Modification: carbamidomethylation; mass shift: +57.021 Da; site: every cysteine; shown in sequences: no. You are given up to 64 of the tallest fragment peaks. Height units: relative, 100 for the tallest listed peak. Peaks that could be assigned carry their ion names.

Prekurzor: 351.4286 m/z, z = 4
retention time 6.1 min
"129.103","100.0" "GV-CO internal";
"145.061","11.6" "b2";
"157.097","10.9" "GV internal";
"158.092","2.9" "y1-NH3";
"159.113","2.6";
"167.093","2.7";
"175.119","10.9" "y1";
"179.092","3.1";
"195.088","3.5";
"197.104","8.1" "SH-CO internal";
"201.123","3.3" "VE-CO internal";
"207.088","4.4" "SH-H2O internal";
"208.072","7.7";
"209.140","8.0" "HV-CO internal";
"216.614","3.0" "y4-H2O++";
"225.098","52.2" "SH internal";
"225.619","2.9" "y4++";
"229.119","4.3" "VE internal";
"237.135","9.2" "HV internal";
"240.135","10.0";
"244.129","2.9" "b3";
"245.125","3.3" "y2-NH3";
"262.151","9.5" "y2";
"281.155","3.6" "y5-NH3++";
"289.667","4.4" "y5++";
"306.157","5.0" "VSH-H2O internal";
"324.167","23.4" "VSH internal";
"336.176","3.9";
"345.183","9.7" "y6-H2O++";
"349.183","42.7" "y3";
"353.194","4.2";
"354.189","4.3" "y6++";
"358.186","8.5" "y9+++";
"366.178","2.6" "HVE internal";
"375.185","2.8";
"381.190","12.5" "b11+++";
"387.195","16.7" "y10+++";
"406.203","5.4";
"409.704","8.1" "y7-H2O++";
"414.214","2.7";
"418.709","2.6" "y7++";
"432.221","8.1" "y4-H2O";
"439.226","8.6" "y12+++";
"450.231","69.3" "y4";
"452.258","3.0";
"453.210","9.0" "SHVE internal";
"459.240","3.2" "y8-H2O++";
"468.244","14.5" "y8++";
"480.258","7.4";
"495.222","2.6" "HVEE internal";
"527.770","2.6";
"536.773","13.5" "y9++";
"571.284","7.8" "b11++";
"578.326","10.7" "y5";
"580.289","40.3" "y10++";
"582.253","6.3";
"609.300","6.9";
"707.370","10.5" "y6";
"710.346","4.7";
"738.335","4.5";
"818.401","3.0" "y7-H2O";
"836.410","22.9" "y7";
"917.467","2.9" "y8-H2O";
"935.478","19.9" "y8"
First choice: SGVSHVEEKTSSR [confident]
Mods: none
Chemical formula: C56H95N19O23
Calculated monoisotopic mass: 1401.6848 Da
Mass error: +0.3 ppm
Explained intensity: 88%
Bond coverage: 12 of 12
Protein match: RIKEN cDNA 4930407I10 gene (4930407I10Rik, D3Z5T8)
Residues: 1324-1336
Order taken from the database: none

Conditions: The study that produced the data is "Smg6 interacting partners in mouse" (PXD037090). Material from Mus musculus was analysed. Recorded for this sample: material: testis lysate; treatment: immunoprecipitation with anti-SMG7. Proteolysis was carried out with trypsin. The spectra come from LTQ Orbitrap Elite, and fragmentation was by HCD.